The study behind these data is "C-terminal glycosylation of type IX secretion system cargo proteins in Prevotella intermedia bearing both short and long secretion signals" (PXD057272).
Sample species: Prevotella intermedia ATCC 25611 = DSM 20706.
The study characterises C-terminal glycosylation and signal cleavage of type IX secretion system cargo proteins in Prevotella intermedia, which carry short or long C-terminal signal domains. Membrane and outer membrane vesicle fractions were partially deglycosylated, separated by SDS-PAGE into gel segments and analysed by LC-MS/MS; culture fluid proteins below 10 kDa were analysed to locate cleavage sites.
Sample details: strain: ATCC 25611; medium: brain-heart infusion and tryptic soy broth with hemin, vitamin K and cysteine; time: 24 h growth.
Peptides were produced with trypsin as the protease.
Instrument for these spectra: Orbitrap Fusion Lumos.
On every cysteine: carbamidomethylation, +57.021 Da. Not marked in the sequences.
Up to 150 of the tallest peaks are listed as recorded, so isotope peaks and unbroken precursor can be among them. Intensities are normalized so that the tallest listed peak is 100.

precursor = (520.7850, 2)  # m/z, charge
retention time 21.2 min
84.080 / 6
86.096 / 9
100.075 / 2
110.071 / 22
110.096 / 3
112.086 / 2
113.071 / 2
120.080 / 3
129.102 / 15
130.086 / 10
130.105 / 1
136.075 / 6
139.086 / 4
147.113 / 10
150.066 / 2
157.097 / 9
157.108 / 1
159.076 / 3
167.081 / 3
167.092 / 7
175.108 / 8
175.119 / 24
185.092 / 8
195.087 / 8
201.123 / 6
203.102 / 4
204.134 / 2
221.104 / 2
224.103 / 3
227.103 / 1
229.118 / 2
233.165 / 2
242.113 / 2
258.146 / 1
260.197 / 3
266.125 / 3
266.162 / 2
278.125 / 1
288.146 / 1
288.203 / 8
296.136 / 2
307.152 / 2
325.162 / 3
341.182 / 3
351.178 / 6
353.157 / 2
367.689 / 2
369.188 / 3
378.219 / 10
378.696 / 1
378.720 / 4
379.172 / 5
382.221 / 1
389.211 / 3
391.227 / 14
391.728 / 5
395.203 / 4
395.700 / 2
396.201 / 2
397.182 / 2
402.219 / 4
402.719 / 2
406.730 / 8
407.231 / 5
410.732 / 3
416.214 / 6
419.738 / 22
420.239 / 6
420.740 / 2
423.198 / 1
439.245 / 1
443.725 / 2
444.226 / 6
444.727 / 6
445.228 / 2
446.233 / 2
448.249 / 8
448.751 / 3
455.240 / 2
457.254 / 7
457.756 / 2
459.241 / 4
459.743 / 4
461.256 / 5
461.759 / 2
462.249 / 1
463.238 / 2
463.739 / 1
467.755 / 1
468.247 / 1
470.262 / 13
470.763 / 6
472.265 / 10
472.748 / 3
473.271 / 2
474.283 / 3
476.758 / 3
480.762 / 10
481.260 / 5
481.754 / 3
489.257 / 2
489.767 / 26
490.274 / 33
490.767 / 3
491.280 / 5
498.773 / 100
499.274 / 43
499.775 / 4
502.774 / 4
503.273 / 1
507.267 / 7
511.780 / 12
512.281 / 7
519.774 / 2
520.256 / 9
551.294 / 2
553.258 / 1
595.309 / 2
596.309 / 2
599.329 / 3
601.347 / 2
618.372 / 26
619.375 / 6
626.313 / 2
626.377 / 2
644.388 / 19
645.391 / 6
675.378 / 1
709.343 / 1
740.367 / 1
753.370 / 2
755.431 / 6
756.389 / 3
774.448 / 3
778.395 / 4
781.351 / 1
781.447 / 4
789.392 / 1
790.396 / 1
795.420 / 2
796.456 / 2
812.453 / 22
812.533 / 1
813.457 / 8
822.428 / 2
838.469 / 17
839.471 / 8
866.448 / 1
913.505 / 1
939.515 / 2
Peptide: TTGHK(ac)WLR (prob. 90%)
Modified residues: acetylation on K5; Formula: C47H73N15O12; Calculated monoisotopic mass: 1039.5563 Da; Precursor mass error: -0.8 ppm; Share of listed intensity explained: 30%; Cleavages seen: 7 of 7; Observed mass: 1039.555 Da
Assigned peaks: 175.119 = y1, 288.203 = y2, 474.283 = y3, 644.388 = y4, 781.447 = y5, 391.227 = y5(2+), 838.469 = y6, 419.738 = y6(2+), 939.515 = y7, 470.262 = y7(2+), 203.102 = b2, 397.182 = b4, 753.370 = b6, 866.448 = b7, 157.108 = y1-H2O, 457.254 = y3-NH3, 626.377 = y4-H2O, 461.256 = y7-H2O(2+), 185.092 = b2-H2O, 242.113 = b3-H2O, 379.172 = b4-H2O, 175.108 = a2, 369.188 = a4, 511.780 = parent-H2O(2+), 278.125 = int. TGH-H2O, 296.136 = int. TGH, 86.096 = immonium L/I, 110.071 = immonium H, 112.086 = immonium R-NH3, 391.728 = y5(2+) M+1, 420.239 = y6(2+) M+1, 420.740 = y6(2+) M+2, 461.759 = y7-H2O(2+) M+1, 470.763 = y7(2+) M+1, 512.281 = parent-H2O(2+) M+1, 645.391 = y4 M+1, 839.471 = y6 M+1